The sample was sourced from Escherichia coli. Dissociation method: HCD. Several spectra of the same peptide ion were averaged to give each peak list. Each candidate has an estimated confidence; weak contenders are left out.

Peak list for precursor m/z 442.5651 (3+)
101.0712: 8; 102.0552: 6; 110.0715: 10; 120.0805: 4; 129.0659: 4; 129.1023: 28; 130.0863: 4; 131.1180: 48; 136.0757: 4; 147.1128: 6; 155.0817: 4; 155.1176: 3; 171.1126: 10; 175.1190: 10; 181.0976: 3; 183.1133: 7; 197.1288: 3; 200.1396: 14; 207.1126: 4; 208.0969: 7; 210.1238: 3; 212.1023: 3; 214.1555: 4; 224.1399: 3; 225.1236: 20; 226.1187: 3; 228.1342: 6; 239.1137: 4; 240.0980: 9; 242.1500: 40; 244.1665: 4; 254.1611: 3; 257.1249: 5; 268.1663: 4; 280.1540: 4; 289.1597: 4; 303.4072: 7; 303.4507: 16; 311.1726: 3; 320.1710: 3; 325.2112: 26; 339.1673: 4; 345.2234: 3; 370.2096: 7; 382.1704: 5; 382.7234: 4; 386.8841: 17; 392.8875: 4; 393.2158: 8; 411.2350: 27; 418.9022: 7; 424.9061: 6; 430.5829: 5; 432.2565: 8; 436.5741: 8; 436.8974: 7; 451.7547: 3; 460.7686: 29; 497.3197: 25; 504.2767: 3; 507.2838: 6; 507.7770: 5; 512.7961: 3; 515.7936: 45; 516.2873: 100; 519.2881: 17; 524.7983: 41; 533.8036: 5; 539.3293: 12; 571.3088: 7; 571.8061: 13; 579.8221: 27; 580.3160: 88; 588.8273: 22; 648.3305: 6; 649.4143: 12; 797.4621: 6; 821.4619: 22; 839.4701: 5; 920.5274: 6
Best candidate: RYKETESSAVR, probability 90%
Modified residues: none
Bonds covered: 7 of 10
From protein: UvrABC system protein A (uvrA, P0A698)
Species: Escherichia coli
Residues whose order the peaks leave open: R1-Y2, K3-E4, A9-V10
Peak annotations: 102.0552: imm. E | 136.0757: imm. Y | 175.1190: y1 | 280.1540: b4-H2O²⁺ | 289.1597: b4²⁺ | 320.1710: b2 | 345.2234: y3 | 432.2565: y4 | 519.2881: y5 | 648.3305: y6